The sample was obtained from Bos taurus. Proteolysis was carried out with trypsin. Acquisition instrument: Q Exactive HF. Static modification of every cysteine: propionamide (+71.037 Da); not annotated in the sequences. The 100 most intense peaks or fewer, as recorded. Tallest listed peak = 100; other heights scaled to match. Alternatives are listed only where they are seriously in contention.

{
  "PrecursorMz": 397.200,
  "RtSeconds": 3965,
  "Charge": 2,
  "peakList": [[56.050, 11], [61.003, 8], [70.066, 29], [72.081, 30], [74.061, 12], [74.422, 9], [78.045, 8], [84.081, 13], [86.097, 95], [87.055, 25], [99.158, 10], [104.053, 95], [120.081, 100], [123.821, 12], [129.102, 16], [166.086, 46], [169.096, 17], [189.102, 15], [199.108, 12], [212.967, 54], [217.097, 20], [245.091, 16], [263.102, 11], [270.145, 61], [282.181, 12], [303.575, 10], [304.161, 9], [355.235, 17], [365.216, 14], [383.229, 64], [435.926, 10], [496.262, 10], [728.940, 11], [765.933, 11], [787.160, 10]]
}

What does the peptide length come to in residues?
Its length is 7 residues.

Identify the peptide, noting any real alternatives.
TPALMNF
Confidence: 90%

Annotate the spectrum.
166.086 y(1) | 199.108 b(2) | 270.145 b(3) | 383.229 b(4) | 263.102 y(2)-NH3 | 365.216 b(4)-H2O | 496.262 b(5)-H2O | 74.061 a(1) | 355.235 a(4) | 169.096 int(PA) | 282.181 int(PAL) | 70.066 P immonium | 86.097 L/I immonium | 87.055 N immonium | 104.053 M immonium | 120.081 F immonium

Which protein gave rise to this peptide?
Growth hormone inducible transmembrane protein (GHITM, Q3SZK3), residues 148 to 154.

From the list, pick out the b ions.
b2, b3 and b4.

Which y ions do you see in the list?
y1.